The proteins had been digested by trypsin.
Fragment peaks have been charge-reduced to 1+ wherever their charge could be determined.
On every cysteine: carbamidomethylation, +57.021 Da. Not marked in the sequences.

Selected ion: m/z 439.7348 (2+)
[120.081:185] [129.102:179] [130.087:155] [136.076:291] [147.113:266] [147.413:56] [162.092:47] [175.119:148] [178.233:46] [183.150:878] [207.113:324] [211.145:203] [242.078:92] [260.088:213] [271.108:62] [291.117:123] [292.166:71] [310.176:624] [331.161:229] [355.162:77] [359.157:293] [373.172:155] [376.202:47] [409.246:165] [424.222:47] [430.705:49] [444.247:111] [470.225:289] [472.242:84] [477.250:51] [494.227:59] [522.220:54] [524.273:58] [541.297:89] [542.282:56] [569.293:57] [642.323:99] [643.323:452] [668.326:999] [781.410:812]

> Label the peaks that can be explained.
y1 +K (147.113), y2 +Y (310.176), y3 +V (409.246), y4 +D (524.273), y6 +GS (668.326), y7 +L (781.410), b2 +PL (211.145), b5 +GSD (470.225), b6 +V (569.293), y1-H2O (129.102), y1-NH3 (130.087), y2-H2O (292.166), a2 (183.150), a6 (541.297), internal GSD-H2O (242.078), internal GSD (260.088), internal GSDV (359.157), internal LGSD (373.172), imm Y (136.076)

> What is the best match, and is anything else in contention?
PLGSDVYK
Est. probability: 0.99
Close rivals: none close